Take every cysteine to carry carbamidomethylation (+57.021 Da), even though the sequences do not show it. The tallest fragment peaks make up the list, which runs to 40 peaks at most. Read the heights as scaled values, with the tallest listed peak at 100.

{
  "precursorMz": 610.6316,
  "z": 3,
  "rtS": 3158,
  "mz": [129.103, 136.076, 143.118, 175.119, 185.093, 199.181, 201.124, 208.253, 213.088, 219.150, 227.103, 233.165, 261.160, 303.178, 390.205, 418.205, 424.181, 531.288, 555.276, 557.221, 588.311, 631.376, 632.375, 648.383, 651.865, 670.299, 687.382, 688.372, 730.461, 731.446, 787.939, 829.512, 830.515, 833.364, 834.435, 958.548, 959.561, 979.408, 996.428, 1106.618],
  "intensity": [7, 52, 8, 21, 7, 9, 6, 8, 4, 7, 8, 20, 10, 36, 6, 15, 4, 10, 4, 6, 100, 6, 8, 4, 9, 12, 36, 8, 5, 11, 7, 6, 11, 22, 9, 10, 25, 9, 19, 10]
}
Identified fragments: y1 +R = 175.119 | y3 +GA = 303.178 | y4 +D = 418.205 | y5 +I = 531.288 | y6 +G = 588.311 | y7 +V = 687.382 | y8 +F = 834.435 | b2 +DP = 213.088 | b5 +ENT = 557.221 | b6 +L = 670.299 | b7 +Y = 833.364 | b8 +Y = 996.428 | b8-17 = 979.408 | a2 = 185.093 | int(PE) = 227.103 | int(PENTL) = 555.276 | imm. Y = 136.076
Top hit: DPENTLYYFVGIDGAR - secure
Mods: none
Chemical formula: C83H120N20O27
Theoretical neutral mass: 1828.8632 Da
Cleavages seen: 11 of 15
Precursor neutral mass: 1828.873 Da

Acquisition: The sample comes from Burkholderia sp. H5.7(2011). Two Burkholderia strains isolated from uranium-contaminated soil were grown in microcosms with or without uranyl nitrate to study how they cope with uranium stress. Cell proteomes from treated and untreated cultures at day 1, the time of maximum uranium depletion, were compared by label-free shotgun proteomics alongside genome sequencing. Recorded for this sample: strain: SRS-46; genome: SAMN08567954; material: cells; treatment: untreated (no uranium); dose: 0 µM uranium; time: 1 day; medium: 4 M medium with 0.04% yeast extract. The protein sample was treated with trypsin for digestion. The instrument was Q Exactive.